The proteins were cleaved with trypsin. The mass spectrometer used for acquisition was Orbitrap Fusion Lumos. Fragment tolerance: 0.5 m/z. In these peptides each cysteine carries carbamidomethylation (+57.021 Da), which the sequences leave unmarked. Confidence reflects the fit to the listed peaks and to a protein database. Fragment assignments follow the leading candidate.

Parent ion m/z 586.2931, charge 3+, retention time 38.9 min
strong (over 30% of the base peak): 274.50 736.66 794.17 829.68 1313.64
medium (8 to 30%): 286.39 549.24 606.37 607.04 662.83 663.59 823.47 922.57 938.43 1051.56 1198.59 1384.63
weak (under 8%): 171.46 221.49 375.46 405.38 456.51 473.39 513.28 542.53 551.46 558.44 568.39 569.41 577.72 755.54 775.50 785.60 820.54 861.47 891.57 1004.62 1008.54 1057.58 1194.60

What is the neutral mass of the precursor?
1755.857 Da, obtained as 3 × (m/z − 1.00728).

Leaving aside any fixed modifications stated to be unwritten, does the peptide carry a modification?
No, nothing to report.

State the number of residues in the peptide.
It contains 15 residues.

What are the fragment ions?
274.50: y2+ +VR, 375.46: y6++, 549.24: y9++ +AFE, 606.37: y10++ +D, 662.83: y11++ +I, 736.66: y12++ +F, 794.17: y13++ +D, 829.68: y14++ +A, 171.46: b2+ +VA, 286.39: b3+ +D, 820.54: y14-H2O++

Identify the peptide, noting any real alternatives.
VADFIDAFEGRFDVR - 99%

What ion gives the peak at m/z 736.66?
Identity of m/z 736.66: y12++ - the last 12 residues (FIDAFEGRFDVR), charge 2+.

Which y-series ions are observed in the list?
y2, y6, y9, y10, y11, y12, y13 and y14.

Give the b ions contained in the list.
b2 and b3.

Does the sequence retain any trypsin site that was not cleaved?
Number missed: 1, directly after R11.